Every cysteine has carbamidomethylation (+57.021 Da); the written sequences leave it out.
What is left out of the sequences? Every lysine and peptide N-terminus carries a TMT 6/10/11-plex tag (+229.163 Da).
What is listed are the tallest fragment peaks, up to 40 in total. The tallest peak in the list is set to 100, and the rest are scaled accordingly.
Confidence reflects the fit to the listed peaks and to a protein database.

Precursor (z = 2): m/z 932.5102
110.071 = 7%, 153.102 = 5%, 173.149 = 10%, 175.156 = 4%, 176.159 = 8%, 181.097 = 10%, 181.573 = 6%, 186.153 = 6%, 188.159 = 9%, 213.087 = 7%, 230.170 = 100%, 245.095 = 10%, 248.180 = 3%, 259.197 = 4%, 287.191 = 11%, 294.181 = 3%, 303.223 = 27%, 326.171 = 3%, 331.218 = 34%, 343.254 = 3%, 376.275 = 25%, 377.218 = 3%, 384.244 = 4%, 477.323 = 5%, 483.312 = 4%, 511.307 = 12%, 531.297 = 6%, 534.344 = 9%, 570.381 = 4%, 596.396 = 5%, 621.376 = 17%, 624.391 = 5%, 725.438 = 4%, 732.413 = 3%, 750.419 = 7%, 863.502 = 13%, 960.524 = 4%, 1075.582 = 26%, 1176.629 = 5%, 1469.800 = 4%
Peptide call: TPM[+15.9949]ITPDLESGTK
Certainty: secure
Not ruled out: n/a
Mods: oxidation on M3 | Calculated monoisotopic mass: 1863.0065 Da | Share of listed intensity explained: 69% | Backbone bonds with an ion: 9 of 12 | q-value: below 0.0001 | Measured neutral mass: 1863.006 Da | Order not fixed by the main ion series: P2-I4, P6-D7
Peak identities: {"whole tag": 230.170, "a1": 303.223, "internal PDL": 326.171, "b1": 331.218, "y1": 376.275, "y2": 477.323, "b3-CH4SO": 511.307, "y3": 534.344, "y4": 621.376, "b4-CH4SO": 624.391, "b5-CH4SO": 725.438, "y5-H2O": 732.413, "y5": 750.419, "y6": 863.502, "y7-H2O": 960.524, "y8": 1075.582, "y9": 1176.629, "y12-CH4SO": 1469.800}

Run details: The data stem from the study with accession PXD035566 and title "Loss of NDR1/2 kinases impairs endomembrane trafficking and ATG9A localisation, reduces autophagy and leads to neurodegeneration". Source organism: Mus musculus. Proteolysis was carried out with trypsin. Acquired on Orbitrap Eclipse with HCD.